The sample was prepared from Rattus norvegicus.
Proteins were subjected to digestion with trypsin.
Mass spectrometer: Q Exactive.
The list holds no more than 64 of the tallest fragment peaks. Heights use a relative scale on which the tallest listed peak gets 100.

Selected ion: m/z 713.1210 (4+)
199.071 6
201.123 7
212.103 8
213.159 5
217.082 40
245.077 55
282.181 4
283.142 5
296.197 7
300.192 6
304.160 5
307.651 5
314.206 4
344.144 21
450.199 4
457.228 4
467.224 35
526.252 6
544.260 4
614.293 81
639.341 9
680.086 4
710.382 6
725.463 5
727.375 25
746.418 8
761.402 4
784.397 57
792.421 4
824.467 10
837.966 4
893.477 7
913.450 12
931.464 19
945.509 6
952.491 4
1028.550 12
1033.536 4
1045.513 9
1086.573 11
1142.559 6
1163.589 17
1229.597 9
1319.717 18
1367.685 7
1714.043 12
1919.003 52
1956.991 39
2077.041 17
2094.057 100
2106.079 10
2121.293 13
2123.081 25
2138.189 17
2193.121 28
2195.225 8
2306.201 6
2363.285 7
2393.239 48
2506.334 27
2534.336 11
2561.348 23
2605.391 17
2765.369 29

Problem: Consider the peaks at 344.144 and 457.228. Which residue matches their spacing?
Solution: Gap 113.084: leucine or isoleucine (L/I), residue mass 113.084.

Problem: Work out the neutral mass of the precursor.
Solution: It is 2848.455 Da, since (m/z − 1.00728) × 4 gives that value.

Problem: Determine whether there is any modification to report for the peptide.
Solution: No, none to report.

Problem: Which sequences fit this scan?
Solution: DEVLSLVHIFRPDVSPNFGLFYER
Chance of being right: 99%

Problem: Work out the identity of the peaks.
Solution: 2094.057 y17 | 614.293 y4 | 784.397 y6 | 245.077 b2 | 1919.003 b17 | 2393.239 y20 | 217.082 a2 | 1956.991 y16 | 467.224 y3 | 2193.121 y18 | 2506.334 y21 | 2123.081 b19 | 727.375 y5 | 344.144 b3 | 931.464 y7 | 2605.391 y22 | 2077.041 y17-NH3 | 913.450 y7-H2O | 2106.079 b19-NH3 | 639.341 b6-H2O | 1045.513 y8 | 1229.597 y10 | 212.103 internal PN | 296.197 internal LSL-H2O | 201.123 internal LS | 893.477 b8 | 300.192 internal VLS | 526.252 b5-H2O | 2306.201 y19 | 1142.559 y9 | 304.160 y2 | 213.159 internal VL | 307.651 y4(2+) | 314.206 internal LSL | 1033.536 b18(2+) | 544.260 b5 | 450.199 y3-NH3 | 457.228 b4 | 761.402 b13(2+) | 282.181 internal VLS-H2O

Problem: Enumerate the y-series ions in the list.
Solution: y2, y3, y4, y5, y6, y7, y8, y9, y10, y16, y17, y18, y19, y20, y21 and y22.

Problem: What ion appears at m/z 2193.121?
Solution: Peak at m/z 2193.121, assigned y18: the last 18 residues (VHIFRPDVSPNFGLFYER), charge 1+.